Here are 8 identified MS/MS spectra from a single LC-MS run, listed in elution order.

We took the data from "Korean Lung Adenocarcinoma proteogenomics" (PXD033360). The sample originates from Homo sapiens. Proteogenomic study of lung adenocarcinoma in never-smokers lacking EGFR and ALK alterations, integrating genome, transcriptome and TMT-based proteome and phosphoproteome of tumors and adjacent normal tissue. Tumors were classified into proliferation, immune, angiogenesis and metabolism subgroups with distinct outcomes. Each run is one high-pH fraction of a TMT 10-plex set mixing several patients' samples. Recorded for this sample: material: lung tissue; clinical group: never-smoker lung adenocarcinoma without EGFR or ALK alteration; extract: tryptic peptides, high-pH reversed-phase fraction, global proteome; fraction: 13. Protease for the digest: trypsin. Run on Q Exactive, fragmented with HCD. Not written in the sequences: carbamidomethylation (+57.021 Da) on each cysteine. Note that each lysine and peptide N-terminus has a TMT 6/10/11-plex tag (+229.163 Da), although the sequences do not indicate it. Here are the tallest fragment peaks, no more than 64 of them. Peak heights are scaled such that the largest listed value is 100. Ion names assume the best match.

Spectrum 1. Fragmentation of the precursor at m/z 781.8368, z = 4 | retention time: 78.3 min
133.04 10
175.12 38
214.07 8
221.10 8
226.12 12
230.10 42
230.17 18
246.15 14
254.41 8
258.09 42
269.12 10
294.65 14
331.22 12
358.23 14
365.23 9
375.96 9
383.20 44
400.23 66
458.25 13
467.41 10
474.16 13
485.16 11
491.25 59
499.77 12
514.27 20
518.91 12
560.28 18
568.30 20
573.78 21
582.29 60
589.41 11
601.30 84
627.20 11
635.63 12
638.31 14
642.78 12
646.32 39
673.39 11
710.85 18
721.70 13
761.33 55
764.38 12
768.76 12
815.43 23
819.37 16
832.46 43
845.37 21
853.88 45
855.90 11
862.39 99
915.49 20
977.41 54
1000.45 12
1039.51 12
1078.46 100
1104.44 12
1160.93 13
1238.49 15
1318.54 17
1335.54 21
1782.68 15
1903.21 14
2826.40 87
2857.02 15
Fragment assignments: 175.12 (y1) | 400.23 (y3) | 514.27 (y4) | 601.30 (y5) | 761.33 (y6) | 862.39 (y7) | 977.41 (y8) | 1078.46 (y9) | 1238.49 (y10) | 1335.54 (y11) | 331.22 (b1) | 491.25 (b2) | 815.43 (b5) | 383.20 (y3-NH3) | 226.12 (internal PQ) | 230.10 (internal CP-CO) | 258.09 (internal CP) | 474.16 (internal PCTD) | 133.04 (imm C(cam)) | 230.17 (tag ion)
Candidates:
1. TCPLNM(+15.99)QHQECGSPCTDTCSNPQR with an M+1 precursor [0.85]
2. other [0.15]
Intensity explained: 51% | Neutral mass: 3123.318 Da (M+1 peak)

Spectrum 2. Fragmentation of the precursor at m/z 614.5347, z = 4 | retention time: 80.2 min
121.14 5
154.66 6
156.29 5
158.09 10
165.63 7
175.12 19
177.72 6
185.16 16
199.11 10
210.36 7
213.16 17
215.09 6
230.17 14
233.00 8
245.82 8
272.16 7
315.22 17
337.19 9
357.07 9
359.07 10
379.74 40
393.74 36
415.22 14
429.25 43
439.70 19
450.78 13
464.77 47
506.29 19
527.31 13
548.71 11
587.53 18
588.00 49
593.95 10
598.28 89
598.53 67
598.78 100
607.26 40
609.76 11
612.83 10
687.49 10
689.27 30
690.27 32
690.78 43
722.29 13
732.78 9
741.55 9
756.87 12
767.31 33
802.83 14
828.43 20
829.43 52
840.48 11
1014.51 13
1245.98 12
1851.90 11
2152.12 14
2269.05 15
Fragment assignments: 175.12 (y1) | 607.26 (y5) | 722.29 (y6) | 439.70 (y7++) | 690.27 (y11++) | 393.74 (b5++) | 429.25 (b6++) | 464.77 (b7++) | 158.09 (y1-NH3) | 527.31 (b3-NH3) | 840.48 (b6-NH3) | 598.28 (p-CH4SO++++) | 230.17 (tag ion) | 598.53 (p-CH4SO++++ 13C) | 598.78 (p-CH4SO++++ 13C2) | 690.78 (y11++ 13C)
Candidates:
1. RGTIEAAM(+15.99)PECDRDSGQCR with an M+1 precursor [0.90]
Intensity explained: 50% | Neutral mass: 2454.110 Da (M+1 peak)

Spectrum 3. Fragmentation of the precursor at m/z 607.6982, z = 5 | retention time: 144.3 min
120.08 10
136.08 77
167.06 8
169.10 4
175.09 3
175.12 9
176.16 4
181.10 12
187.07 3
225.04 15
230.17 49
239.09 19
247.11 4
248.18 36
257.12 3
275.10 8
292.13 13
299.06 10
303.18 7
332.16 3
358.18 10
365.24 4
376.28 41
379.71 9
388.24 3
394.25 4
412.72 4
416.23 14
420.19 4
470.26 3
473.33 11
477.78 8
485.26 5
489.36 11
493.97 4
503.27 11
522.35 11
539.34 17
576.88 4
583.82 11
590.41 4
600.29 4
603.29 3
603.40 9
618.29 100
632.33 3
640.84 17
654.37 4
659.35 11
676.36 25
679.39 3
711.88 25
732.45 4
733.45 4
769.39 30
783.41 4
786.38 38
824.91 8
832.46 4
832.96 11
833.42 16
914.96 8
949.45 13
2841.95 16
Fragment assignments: 376.28 (y1) | 539.34 (y2) | 654.37 (y3) | 783.41 (y4) | 470.26 (y5++) | 583.82 (y7++) | 640.84 (y8++) | 676.36 (y9++) | 711.88 (y10++) | 769.39 (y11++) | 833.42 (y12++) | 914.96 (y13++) | 416.23 (b2) | 503.27 (b3) | 618.29 (b4) | 786.38 (b6) | 949.45 (b7) | 632.33 (y8-NH3++) | 824.91 (y12-NH3++) | 485.26 (b3-H2O) | 600.29 (b4-H2O) | 388.24 (a2) | 169.10 (internal PA) | 187.07 (internal DA) | 257.12 (internal QQ) | 292.13 (internal YQ) | 332.16 (internal PAY) | 420.19 (internal YQQ) | 136.08 (imm Y) | 230.17 (tag ion)
Candidates:
1. GESDPAYQQYQDAANNLREDYK with an M+1 precursor [0.99]
Intensity explained: 66% | Neutral mass: 3033.455 Da (M+1 peak)

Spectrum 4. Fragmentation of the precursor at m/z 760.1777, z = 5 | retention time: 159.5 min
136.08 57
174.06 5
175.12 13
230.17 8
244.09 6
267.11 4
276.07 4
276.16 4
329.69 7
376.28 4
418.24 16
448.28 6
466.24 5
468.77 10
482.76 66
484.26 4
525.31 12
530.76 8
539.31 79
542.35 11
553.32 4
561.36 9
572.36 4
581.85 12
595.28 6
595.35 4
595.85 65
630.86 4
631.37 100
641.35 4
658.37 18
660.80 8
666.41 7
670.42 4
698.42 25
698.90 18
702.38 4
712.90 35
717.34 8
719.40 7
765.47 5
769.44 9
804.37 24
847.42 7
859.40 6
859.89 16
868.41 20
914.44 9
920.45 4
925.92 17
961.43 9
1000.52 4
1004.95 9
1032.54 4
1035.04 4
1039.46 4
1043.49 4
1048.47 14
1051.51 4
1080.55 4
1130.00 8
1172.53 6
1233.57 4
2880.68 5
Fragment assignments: 175.12 (y1) | 658.37 (y5) | 329.69 (y5++) | 466.24 (y8++) | 530.76 (y9++) | 595.28 (y10++) | 660.80 (y11++) | 717.34 (y12++) | 804.37 (y14++) | 868.41 (y15++) | 925.92 (y16++) | 961.43 (y17++) | 1004.95 (y18++) | 1048.47 (y19++) | 1130.00 (y20++) | 448.28 (b2) | 561.36 (b3) | 698.42 (b4) | 418.24 (b5++) | 482.76 (b6++) | 539.31 (b7++) | 595.85 (b8++) | 631.37 (b9++) | 712.90 (b10++) | 769.44 (b11++) | 641.35 (y5-NH3) | 914.44 (y8-NH3) | 1043.49 (y9-NH3) | 1172.53 (y10-NH3) | 859.40 (y15-H2O++) | 859.89 (y15-NH3++) | 1039.46 (y19-H2O++) | 670.42 (a4) | 244.09 (internal DQ) | 267.11 (internal HE) | 484.26 (internal QAQR) | 136.08 (imm Y) | 230.17 (tag ion)
Candidates:
1. AFIHHELLAYLYSSADQSSLMEESADQAQRR with an M+1 precursor [0.99]
Intensity explained: 82% | Neutral mass: 3795.852 Da (M+1 peak)

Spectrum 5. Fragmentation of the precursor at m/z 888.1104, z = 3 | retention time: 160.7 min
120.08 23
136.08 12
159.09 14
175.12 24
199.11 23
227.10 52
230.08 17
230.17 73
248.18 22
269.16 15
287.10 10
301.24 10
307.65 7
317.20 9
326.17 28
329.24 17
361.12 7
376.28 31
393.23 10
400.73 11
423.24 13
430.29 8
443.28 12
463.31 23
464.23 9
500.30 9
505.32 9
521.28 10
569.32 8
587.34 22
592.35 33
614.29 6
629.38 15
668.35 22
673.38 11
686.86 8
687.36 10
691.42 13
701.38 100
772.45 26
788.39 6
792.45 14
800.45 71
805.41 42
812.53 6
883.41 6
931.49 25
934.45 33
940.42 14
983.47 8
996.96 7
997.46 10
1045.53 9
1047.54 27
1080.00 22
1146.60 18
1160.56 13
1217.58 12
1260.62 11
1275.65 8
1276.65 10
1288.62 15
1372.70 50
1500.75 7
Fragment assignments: 175.12 (y1) | 393.23 (y3) | 521.28 (y4) | 668.35 (y5) | 805.41 (y6) | 934.45 (y7) | 1047.54 (y8) | 1146.60 (y9) | 1275.65 (y10) | 1372.70 (y11) | 686.86 (y11++) | 1500.75 (y13) | 329.24 (b1) | 443.28 (b2) | 500.30 (b3) | 587.34 (b4) | 701.38 (b5) | 800.45 (b6) | 931.49 (b7) | 1045.53 (b8) | 1160.56 (b9) | 1217.58 (b10) | 1288.62 (b11) | 788.39 (y6-NH3) | 569.32 (b4-H2O) | 301.24 (a1) | 673.38 (a5) | 772.45 (a6) | 1260.62 (a11) | 199.11 (internal PE-CO) | 227.10 (internal PE) | 230.08 (internal ND) | 287.10 (internal NDG) | 326.17 (internal PEV) | 361.12 (internal MND) | 120.08 (imm F) | 230.17 (tag ion) | 687.36 (y11++ 13C) | 1276.65 (y10 13C)
Candidates:
1. VNGSNVMNDGAPEVLEHFQAFR with an M+2 precursor [0.99]
Intensity explained: 73% | Neutral mass: 2661.309 Da (M+2 peak)

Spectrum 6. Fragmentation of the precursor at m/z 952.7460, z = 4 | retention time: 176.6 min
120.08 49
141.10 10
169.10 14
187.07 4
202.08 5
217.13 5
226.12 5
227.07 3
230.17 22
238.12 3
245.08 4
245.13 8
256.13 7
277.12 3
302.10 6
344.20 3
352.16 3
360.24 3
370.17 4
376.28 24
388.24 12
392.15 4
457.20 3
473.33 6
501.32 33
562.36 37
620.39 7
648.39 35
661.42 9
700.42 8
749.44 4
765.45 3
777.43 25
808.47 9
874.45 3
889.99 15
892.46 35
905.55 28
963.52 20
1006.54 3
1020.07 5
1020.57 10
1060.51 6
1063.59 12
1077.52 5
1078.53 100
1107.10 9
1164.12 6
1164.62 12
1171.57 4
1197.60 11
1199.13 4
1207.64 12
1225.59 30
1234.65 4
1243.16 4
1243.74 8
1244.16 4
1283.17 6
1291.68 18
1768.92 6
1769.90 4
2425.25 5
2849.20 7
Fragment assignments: 376.28 (y1) | 562.36 (y2) | 661.42 (y3) | 905.55 (y5) | 1243.74 (y8) | 700.42 (y9++) | 808.47 (y11++) | 889.99 (y12++) | 963.52 (y13++) | 1020.07 (y14++) | 1063.59 (y15++) | 1107.10 (y16++) | 1164.12 (y17++) | 1207.64 (y18++) | 1243.16 (y19++) | 1291.68 (y20++) | 388.24 (b2) | 501.32 (b3) | 648.39 (b4) | 777.43 (b5) | 892.46 (b6) | 1078.53 (b8) | 1225.59 (b9) | 1199.13 (y18-NH3++) | 1234.65 (y19-NH3++) | 1283.17 (y20-NH3++) | 874.45 (b6-H2O) | 1060.51 (b8-H2O) | 360.24 (a2) | 473.33 (a3) | 620.39 (a4) | 749.44 (a5) | 1197.60 (a9) | 141.10 (internal PA-CO) | 169.10 (internal PA) | 187.07 (internal DA) | 202.08 (internal SN) | 217.13 (internal FP-CO) | 226.12 (internal PQ) | 227.07 (internal ED-H2O) | 238.12 (internal PAS-H2O) | 245.08 (internal ED) | 245.13 (internal FP) | 256.13 (internal PAS) | 277.12 (internal FE) | 302.10 (internal DAD) | 344.20 (internal PFV) | 370.17 (internal PASN) | 392.15 (internal FED) | 457.20 (internal PASNS) | 120.08 (imm F) | 230.17 (tag ion) | 1020.57 (y14++ 13C) | 1164.62 (y17++ 13C)
Candidates:
1. GTLFEDADFPASNSSLFYSERPQIPFVWK with an M+1 precursor [0.99]
Intensity explained: 94% | Neutral mass: 3806.955 Da (M+1 peak)

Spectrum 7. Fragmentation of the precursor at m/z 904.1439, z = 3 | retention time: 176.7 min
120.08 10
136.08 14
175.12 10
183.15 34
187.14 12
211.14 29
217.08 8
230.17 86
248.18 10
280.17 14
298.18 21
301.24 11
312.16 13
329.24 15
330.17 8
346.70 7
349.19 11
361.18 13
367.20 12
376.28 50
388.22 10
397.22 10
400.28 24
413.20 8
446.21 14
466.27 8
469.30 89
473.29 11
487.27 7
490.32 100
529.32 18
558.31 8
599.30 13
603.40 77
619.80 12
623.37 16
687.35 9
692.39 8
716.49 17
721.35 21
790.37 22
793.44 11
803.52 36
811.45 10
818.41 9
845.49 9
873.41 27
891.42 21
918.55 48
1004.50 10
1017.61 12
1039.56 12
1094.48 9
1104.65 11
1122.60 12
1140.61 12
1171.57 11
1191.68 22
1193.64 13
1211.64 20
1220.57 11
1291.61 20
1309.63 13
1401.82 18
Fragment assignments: 376.28 (y1) | 490.32 (y2) | 603.40 (y3) | 716.49 (y4) | 803.52 (y5) | 918.55 (y6) | 1017.61 (y7) | 1104.65 (y8) | 1191.68 (y9) | 1401.82 (y11) | 329.24 (b1) | 400.28 (b2) | 721.35 (b5) | 1309.63 (b11) | 473.29 (y2-NH3) | 469.30 (b3-H3PO4) | 623.37 (b5-H3PO4) | 790.37 (b6-H2O) | 811.45 (b7-H3PO4) | 891.42 (b7-H2O) | 1004.50 (b8-H2O) | 1039.56 (b9-H3PO4) | 1140.61 (b10-H3PO4) | 1220.57 (b10-H2O) | 1211.64 (b11-H3PO4) | 1291.61 (b11-H2O) | 301.24 (a1) | 183.15 (internal PL-CO) | 211.14 (internal PL) | 217.08 (internal DT) | 280.17 (internal PLS-H2O) | 298.18 (internal PLS) | 312.16 (internal TID-H2O) | 330.17 (internal TID) | 599.30 (internal PLSSVD) | 230.17 (tag ion)
Candidates:
1. VAS(+79.97)PGSTIDTAPLSSVDSLINK [0.99]
Precursor mass error: -5.3 ppm | Intensity explained: 75% | Neutral mass: 2709.410 Da

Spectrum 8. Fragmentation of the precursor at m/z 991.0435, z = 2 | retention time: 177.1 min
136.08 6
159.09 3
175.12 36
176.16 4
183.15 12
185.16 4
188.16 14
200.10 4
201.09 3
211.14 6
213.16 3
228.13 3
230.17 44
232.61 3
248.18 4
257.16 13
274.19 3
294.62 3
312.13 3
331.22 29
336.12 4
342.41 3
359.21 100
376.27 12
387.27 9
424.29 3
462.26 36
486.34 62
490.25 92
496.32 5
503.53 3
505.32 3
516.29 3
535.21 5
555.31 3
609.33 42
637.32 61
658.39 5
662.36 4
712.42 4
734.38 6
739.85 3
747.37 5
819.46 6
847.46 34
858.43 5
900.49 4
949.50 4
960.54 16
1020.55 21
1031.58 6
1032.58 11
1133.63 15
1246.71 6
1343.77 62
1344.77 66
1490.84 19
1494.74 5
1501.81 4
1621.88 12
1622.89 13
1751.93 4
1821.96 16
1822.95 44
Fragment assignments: 175.12 (y1) | 274.19 (y2) | 387.27 (y3) | 486.34 (y4) | 658.39 (y6) | 949.50 (y8) | 1020.55 (y9) | 1133.63 (y10) | 1246.71 (y11) | 1343.77 (y12) | 1490.84 (y13) | 1621.88 (y14) | 359.21 (b1) | 490.25 (b2) | 637.32 (b3) | 734.38 (b4) | 847.46 (b5) | 960.54 (b6) | 1031.58 (b7) | 1494.74 (b11) | 257.16 (y2-NH3) | 331.22 (a1) | 462.26 (a2) | 609.33 (a3) | 819.46 (a5) | 183.15 (internal PI-CO) | 185.16 (internal VL-CO) | 200.10 (internal AQ) | 211.14 (internal PI) | 213.16 (internal VL) | 336.12 (internal YGD) | 136.08 (imm Y) | 230.17 (tag ion) | 1032.58 (b7 13C) | 1344.77 (y12 13C) | 1622.89 (y14 13C)
Candidates:
1. EMFPIIAQYGDVLVR with an M+1 precursor [0.99]
Intensity explained: 84% | Neutral mass: 1980.072 Da (M+1 peak)